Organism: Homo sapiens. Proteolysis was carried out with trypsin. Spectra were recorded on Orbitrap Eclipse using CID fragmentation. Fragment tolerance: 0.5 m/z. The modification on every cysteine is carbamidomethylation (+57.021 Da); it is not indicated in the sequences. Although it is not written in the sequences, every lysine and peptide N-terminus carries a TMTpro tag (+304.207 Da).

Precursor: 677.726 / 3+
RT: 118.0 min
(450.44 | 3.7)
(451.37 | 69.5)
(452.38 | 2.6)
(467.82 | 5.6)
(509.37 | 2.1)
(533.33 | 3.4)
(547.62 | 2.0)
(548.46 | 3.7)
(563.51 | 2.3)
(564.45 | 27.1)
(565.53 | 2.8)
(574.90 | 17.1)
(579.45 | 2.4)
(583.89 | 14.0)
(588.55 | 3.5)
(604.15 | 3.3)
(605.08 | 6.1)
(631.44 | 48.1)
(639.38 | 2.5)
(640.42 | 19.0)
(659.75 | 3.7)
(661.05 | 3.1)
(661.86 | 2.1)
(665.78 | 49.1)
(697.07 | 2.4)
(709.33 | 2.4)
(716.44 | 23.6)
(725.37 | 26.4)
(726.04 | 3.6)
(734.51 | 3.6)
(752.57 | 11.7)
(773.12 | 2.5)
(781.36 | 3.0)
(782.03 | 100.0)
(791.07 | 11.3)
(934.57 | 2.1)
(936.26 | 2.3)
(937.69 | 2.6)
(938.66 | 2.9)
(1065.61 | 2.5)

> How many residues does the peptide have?
13 amino acid residues.

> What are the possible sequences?
SLSVNEMTLSTLK, near certain

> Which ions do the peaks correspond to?
782.03 b12-H2O++; 451.37 y1; 665.78 y3; 631.44 b9-H2O++; 564.45 y2; 725.37 b11-H2O++; 640.42 b9++; 574.90 b8-H2O++; 583.89 b8++; 752.57 y4; 791.07 b12++; 467.82 b6++; 533.33 b7++; 565.53 y2 iso1; 452.38 y1 iso1; 1065.61 b7; 934.57 b6